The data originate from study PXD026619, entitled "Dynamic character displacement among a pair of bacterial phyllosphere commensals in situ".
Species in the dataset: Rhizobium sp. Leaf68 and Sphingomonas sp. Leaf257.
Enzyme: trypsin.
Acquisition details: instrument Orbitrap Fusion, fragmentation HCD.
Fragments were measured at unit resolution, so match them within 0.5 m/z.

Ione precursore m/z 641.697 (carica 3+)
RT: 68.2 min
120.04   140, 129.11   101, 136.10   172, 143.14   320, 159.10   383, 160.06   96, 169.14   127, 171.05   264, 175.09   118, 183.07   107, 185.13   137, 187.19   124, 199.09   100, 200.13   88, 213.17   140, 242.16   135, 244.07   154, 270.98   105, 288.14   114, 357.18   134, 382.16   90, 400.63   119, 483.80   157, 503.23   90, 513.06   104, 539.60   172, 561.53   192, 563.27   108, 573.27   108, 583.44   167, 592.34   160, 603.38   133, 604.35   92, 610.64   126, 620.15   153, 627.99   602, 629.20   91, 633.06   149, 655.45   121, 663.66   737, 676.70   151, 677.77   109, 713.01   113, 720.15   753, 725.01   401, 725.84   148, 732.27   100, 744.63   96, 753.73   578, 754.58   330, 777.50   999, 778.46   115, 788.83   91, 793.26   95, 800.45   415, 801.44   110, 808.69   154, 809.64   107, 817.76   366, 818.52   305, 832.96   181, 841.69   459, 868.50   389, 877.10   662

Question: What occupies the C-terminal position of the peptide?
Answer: R, arginine.

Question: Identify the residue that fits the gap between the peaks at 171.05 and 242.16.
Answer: That is a gap of 71.11, so it matches alanine (A) (residue mass 71.04).

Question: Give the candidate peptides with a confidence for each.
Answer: GLAQDLAAQRVPVTSGLAR
Estimated probability: 99%
Also possible: -

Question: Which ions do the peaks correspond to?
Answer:
y1	175.09
y5	503.23
y8	800.45
y11^2+	592.34
y12^2+	627.99
y13^2+	663.66
y14^2+	720.15
y15^2+	777.50
y16^2+	841.69
y17^2+	877.10
b2	171.05
b3	242.16
b9	868.50
b10^2+	513.06
a2	143.14
y8 isotope	801.44

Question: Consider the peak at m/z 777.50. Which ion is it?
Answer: At m/z 777.50: y15^2+, corresponding to the last 15 residues (DLAAQRVPVTSGLAR), charge 2+.

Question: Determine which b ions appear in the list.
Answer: b2, b3, b9 and b10.

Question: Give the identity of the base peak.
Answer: The peak at m/z 777.50 is the ion y15^2+, which here means the last 15 residues (DLAAQRVPVTSGLAR), charge 2+.

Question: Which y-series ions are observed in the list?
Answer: y1, y5, y8, y11, y12, y13, y14, y15, y16 and y17.